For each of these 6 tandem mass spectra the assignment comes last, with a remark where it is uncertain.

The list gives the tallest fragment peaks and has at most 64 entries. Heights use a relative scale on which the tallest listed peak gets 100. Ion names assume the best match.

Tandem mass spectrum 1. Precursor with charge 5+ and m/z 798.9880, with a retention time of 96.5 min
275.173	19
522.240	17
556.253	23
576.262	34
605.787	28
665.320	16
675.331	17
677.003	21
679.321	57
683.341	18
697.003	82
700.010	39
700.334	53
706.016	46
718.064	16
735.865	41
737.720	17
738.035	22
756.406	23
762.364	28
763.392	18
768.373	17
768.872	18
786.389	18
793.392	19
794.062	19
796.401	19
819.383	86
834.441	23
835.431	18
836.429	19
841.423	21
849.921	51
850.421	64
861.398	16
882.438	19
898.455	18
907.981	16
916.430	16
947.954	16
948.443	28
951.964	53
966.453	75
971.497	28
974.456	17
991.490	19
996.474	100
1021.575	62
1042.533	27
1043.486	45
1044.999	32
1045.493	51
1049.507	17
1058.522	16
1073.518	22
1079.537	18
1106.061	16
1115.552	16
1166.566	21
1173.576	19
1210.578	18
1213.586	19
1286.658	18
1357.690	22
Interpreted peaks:
834.441: y7
971.497: y8
1042.533: y9
1173.576: y10
1286.658: y11
1357.690: y12
796.401: y14++
947.954: y16++
996.474: y17++
1044.999: y18++
697.003: y18+++
1073.518: y19++
556.253: b9++
1210.578: b10
605.787: b10++
679.321: b11++
735.865: b12++
849.921: b14++
951.964: b16++
991.490: b17-H2O++
850.421: b14++ 13C
1045.493: y18++ 13C
Putative IDs:
* YAHLNM[+15.9949]DLHVFIEVFGPPC[+71.0371]EAYALMAHAMEEVKK (favoured, 70%)
* something else (outside chance, 30%)

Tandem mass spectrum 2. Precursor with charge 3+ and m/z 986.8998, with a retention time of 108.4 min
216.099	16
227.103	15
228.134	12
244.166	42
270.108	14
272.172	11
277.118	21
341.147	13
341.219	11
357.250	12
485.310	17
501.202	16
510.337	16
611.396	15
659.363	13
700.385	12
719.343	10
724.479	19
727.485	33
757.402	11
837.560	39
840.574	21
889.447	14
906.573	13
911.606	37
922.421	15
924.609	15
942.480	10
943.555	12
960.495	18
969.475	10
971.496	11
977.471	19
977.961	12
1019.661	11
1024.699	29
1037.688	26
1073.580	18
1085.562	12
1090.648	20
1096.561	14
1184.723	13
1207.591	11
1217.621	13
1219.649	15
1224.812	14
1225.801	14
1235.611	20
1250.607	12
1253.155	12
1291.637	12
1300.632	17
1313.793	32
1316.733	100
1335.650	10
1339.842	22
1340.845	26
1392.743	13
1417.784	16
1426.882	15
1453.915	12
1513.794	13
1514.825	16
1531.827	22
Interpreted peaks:
244.166: y2
357.250: y3
485.310: y5
943.555: y9
1090.648: y10
1316.733: y12
1417.784: y13
1531.827: y14
611.396: b6
724.479: b7
837.560: b8
924.609: b9
1037.688: b10
1184.723: b11
1313.793: b12
1426.882: b13
700.385: y13-H2O++
1513.794: y14-H2O
1514.825: y14-NH3
757.402: y14-H2O++
906.573: b9-H2O
1019.661: b10-H2O
510.337: b10-H2O++
216.099: internal NT
227.103: internal PE
228.134: internal LN
277.118: internal FE
341.219: internal QIV
719.343: internal PEFTML
Putative IDs:
* KAAQIVLISLFELNTPEFTMLLGALPK picked at isotope +1 (secure, 98%)
Mods: none; Protein: CLIP-associating protein 1 (CLASP1, Q7Z460)

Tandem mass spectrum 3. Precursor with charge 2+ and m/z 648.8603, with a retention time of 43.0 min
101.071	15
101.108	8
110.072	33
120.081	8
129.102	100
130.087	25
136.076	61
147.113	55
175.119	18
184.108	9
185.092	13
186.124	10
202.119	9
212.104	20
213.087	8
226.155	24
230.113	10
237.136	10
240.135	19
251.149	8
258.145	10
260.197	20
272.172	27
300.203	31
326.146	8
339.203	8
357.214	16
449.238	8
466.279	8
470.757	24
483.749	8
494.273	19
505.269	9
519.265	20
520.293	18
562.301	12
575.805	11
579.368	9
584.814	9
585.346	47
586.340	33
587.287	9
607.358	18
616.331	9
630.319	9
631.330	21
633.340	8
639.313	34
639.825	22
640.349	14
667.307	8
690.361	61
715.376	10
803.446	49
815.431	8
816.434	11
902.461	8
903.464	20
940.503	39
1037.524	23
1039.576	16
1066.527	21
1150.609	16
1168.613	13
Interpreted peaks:
147.113: y1
260.197: y2
562.301: y5
633.340: y6
690.361: y7
803.446: y8
940.503: y9
470.757: y9++
1039.576: y10
520.293: y10++
1168.613: y11
584.814: y11++
258.145: b2
357.214: b3
494.273: b4
607.358: b5
483.749: b9++
1037.524: b10
519.265: b10++
1150.609: b11
575.805: b11++
129.102: y1-H2O
130.087: y1-NH3
240.135: b2-H2O
339.203: b3-H2O
101.108: a1
466.279: a4
640.349: precursor-NH3++
237.136: internal VH
251.149: internal HL
110.072: imm(H)
Putative IDs:
* KEVHLGAC[+71.0371]GALK (favoured, 70%)
* something else (outside chance, 30%)

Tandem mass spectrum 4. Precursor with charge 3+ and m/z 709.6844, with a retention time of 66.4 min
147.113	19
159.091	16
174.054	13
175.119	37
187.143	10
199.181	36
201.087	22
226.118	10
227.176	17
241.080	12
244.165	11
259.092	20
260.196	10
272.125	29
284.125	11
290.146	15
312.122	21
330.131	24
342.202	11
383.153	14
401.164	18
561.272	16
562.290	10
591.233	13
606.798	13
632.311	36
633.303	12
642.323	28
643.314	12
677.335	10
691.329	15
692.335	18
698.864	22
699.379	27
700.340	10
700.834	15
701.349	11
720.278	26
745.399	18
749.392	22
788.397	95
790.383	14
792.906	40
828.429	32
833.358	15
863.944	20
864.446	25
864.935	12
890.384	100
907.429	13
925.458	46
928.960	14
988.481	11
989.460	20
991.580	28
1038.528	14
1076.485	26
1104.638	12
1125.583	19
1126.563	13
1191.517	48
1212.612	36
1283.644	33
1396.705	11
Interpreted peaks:
147.113: y1
260.196: y2
788.397: y6
925.458: y7
1038.528: y8
1125.583: y9
1212.612: y10
606.798: y10++
1283.644: y11
642.323: y11++
1396.705: y12
698.864: y12++
749.392: y13++
792.906: y14++
828.429: y15++
863.944: y16++
272.125: b3
401.164: b4
790.383: b16++
907.429: y7-H2O
383.153: b4-H2O
312.122: internal AEE-H2O
330.131: internal AEE
864.446: y16++ 13C
Putative IDs:
* AAEEAASTLASSIHPE[+14.0157]QC[+57.0215]IK (favoured, 80%)
* something else (outside chance, 20%)

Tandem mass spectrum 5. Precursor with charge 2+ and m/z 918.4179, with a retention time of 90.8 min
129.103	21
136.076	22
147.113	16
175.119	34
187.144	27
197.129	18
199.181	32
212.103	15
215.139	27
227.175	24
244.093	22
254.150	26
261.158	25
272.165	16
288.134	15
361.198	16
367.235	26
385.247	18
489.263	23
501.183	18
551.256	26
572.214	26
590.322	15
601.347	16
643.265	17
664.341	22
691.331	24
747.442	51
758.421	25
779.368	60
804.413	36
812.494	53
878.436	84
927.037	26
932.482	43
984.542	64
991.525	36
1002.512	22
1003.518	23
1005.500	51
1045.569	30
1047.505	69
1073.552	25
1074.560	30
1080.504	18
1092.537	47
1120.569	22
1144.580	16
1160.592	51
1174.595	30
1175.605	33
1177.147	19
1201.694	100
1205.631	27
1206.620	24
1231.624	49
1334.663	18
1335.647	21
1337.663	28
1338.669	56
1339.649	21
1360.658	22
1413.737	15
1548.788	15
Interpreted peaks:
175.119: y1
361.198: y2
489.263: y3
691.331: y4
804.413: y5
1047.505: y7
1160.592: y8
1231.624: y9
1360.658: y10
Putative IDs:
* MTDQEAIQDLW[+15.9949]QWR (probable, 90%)
Mods: oxidation on W11; Protein: Nucleophosmin (NPM1, P06748)

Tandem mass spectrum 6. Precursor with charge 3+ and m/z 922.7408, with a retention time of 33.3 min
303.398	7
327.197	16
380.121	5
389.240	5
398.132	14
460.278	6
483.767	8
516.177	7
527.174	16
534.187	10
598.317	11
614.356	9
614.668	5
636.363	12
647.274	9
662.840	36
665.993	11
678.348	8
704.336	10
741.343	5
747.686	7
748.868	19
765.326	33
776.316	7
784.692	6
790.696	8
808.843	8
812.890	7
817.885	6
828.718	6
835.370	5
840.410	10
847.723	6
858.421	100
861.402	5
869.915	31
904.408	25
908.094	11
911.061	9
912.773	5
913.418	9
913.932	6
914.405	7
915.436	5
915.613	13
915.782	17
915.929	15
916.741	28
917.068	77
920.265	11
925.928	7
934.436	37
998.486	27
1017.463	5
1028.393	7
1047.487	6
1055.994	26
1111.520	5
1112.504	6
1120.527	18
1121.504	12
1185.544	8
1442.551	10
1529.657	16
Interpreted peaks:
327.197: y5++
483.767: y8++
598.317: y10++
662.840: y11++
748.868: y13++
812.890: y14++
869.915: y15++
934.436: y16++
998.486: y17++
1055.994: y18++
1120.527: y19++
398.132: b4
527.174: b5
1028.393: b9
1442.551: b13
636.363: y5-NH3
861.402: y15-NH3++
925.928: y16-NH3++
1047.487: y18-NH3++
1111.520: y19-H2O++
380.121: b4-H2O
916.741: precursor-H2O+++
917.068: precursor-NH3+++
Putative IDs:
* [-18.0106]-EDGNEEDKENQGDETQGQQPPQRR (favoured, 70%)
* something else (outside chance, 30%)

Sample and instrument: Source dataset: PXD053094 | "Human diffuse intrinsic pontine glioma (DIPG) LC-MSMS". The sample is from Homo sapiens. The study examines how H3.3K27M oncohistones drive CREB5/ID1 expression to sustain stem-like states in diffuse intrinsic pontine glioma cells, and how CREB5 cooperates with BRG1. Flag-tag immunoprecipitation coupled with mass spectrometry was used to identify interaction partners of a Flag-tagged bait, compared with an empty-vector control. Sample details: material: anti-Flag immunoprecipitate from whole-cell lysate; extract: Flag affinity pull-down, SDS-PAGE gel bands. Protease for the digest: trypsin. For these measurements the instrument was Q Exactive HF and fragmentation was done by HCD.